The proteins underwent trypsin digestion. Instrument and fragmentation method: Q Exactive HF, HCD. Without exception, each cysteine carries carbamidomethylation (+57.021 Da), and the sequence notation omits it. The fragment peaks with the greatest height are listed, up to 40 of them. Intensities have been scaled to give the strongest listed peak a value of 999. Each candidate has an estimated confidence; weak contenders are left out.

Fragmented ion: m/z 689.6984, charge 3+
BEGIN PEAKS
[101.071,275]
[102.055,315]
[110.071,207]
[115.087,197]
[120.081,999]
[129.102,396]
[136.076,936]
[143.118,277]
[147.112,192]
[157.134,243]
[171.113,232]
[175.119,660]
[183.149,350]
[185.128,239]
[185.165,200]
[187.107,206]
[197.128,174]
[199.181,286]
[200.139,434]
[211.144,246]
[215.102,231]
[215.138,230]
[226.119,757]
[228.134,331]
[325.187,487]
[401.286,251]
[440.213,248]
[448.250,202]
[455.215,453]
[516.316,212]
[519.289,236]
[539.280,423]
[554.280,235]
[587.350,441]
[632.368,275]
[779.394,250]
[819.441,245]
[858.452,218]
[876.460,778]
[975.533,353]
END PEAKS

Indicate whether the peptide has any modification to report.
No, nothing to report.

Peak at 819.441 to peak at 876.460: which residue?
Difference 57.019, in line with glycine (G) (residue mass 57.021).

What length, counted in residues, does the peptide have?
Its length is 19 residues.

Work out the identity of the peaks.
ion	m/z
y_1	175.119
y_3	401.286
y_4	516.316
y_5	587.350
y_7	819.441
y_8	876.460
y_9	975.533
b_2	215.102
b_4	440.213
b_5	539.280
y_8-H2O	858.452
a_2	187.107
internal-PQV	325.187
internal-PIED	455.215
internal-PIEDV	554.280
imm(Q)	101.071
imm(E)	102.055

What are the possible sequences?
1) VDPQVPIEDVVGTMADLIR: 99%

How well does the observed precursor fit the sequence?
Calculated m/z: 689.6979; error: +0.8 ppm.